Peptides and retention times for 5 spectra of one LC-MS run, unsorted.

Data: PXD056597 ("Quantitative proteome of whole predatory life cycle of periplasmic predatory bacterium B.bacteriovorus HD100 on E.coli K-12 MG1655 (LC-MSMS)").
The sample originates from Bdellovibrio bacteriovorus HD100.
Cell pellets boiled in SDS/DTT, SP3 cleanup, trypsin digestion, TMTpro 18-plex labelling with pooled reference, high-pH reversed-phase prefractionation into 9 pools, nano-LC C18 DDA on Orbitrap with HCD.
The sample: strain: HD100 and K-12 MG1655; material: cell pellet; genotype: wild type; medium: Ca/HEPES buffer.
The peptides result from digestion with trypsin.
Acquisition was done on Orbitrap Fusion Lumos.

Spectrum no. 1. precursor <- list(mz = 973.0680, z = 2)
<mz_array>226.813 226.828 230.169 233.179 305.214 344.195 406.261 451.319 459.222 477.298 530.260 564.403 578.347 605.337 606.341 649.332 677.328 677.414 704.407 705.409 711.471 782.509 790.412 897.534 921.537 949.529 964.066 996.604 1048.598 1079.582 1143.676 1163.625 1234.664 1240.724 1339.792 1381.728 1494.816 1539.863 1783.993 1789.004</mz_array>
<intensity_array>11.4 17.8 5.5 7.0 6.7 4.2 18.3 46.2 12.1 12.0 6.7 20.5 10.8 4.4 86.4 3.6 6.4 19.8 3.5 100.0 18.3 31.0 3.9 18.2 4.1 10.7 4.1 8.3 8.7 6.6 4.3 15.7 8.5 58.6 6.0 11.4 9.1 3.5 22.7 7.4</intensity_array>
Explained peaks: 451.319 y1 +K[TMTpro], 564.403 y2 +I, 711.471 y3 +F, 782.509 y4 +A, 897.534 y5 +D, 996.604 y6 +V, 1143.676 y7 +F, 1240.724 y8 +P, 1339.792 y9 +V, 1539.863 y11 +AE, 406.261 b1 +[TMTpro]-T, 477.298 b2 +A, 606.341 b3 +E, 705.409 b4 +V, 949.529 b6 +PF, 1048.598 b7 +V, 1163.625 b8 +D, 1234.664 b9 +A, 1381.728 b10 +F, 1494.816 b11 +I, 578.347 a3, 677.414 a4, 921.537 a6, 964.066 precursor-H2O++, 344.195 internal VPF, 459.222 internal PFVD, 530.260 internal PFVDA, 677.328 internal PFVDAF, 305.214 intact tag
Proposed peptide: [TMTpro]-TAEVPFVDAFIK[TMTpro] [very strong]
RT (min): 89.0

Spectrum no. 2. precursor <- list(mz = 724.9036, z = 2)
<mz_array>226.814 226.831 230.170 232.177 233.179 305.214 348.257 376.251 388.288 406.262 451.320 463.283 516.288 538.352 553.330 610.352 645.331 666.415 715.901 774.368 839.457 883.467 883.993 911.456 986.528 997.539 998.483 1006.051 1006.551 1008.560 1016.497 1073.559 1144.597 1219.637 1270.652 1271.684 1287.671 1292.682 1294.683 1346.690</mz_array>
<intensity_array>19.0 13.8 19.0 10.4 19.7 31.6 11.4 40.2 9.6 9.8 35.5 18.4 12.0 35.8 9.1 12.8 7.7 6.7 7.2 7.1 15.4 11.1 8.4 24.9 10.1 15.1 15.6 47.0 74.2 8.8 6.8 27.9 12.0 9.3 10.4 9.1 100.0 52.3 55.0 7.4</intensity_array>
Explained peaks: 451.320 y1 +K[TMTpro], 538.352 y2 +S, 839.457 y4 +DW, 986.528 y5 +F, 1073.559 y6 +S, 376.251 b1 +[TMTpro]-A, 463.283 b2 +S, 610.352 b3 +F, 911.456 b5 +DW, 998.483 b6 +S, 348.257 a1, 883.467 a5, 715.901 precursor-H2O++, 305.214 intact tag
Proposed peptide: [TMTpro]-ASFDWSK[TMTpro] [very strong]
RT (min): 66.1

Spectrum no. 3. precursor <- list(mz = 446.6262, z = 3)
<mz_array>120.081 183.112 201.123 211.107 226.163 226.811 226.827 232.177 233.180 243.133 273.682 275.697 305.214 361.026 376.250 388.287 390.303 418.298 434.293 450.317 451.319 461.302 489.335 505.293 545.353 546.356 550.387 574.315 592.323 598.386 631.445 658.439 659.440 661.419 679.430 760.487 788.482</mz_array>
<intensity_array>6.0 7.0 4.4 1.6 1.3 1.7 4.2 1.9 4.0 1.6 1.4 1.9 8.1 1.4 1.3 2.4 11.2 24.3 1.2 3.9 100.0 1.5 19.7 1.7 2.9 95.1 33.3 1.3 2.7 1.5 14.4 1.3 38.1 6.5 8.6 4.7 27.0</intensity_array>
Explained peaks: 451.319 y1 +K[TMTpro], 226.163 y1++, 550.387 y2 +V, 275.697 y2++, 679.430 y3 +E, 418.298 b1 +[TMTpro]-I, 489.335 b2 +A, 546.356 b3 +G, 659.440 b4 +L, 788.482 b5 +E, 434.293 y1-NH3, 661.419 y3-H2O, 390.303 a1, 631.445 a4, 760.487 a5, 243.133 internal LE, 305.214 intact tag
Proposed peptide: [TMTpro]-IAGLEVK[TMTpro] [very strong]
RT (min): 67.7

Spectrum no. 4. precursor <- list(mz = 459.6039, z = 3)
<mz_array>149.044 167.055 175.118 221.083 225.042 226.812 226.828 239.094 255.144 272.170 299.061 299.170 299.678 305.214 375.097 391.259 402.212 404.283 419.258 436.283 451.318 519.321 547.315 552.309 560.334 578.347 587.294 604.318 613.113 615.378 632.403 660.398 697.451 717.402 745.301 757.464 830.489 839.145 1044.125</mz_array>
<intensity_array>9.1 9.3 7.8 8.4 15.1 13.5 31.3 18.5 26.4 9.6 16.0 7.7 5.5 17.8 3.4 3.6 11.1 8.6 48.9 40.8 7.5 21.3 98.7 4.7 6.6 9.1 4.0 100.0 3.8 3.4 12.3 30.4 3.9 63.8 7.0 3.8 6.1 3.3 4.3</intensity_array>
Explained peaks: 175.118 y1 +R, 272.170 y2 +P, 604.318 y5 +GQF, 717.402 y6 +I, 830.489 y7 +L, 419.258 b1 +[TMTpro]-N, 547.315 b2 +Q, 660.398 b3 +L, 255.144 y2-NH3, 402.212 y3-NH3, 587.294 y5-NH3, 391.259 a1, 519.321 a2, 632.403 a3, 299.170 internal IGQ, 305.214 intact tag
Proposed peptide: [TMTpro]-NQLIGQFPR [very strong]
RT (min): 63.1

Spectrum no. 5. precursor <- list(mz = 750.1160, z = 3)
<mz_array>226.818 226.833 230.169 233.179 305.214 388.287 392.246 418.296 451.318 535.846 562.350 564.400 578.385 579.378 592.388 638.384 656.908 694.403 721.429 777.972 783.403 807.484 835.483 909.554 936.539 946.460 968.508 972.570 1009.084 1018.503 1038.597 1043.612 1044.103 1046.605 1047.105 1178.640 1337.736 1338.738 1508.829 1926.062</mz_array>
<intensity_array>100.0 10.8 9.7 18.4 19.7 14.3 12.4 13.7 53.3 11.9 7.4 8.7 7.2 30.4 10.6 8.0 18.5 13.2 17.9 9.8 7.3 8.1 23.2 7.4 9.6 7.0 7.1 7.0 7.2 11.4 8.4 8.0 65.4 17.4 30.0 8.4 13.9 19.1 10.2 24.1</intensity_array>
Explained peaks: 451.318 y1 +K[TMTpro], 579.378 y2 +Q, 694.403 y3 +D, 807.484 y4 +I, 936.539 y5 +E, 1178.640 y7 +LE, 392.246 b1 +[TMTpro]-S, 638.384 b3 +VF, 535.846 b4++ +K[TMTpro], 592.388 b5++ +L, 656.908 b6++ +E, 721.429 b7++ +E, 777.972 b8++ +I, 835.483 b9++ +D, 562.350 y2-NH3, 305.214 intact tag
Proposed peptide: [TMTpro]-SVFK[TMTpro]LEEIDQK[TMTpro] [very strong]
RT (min): 72.8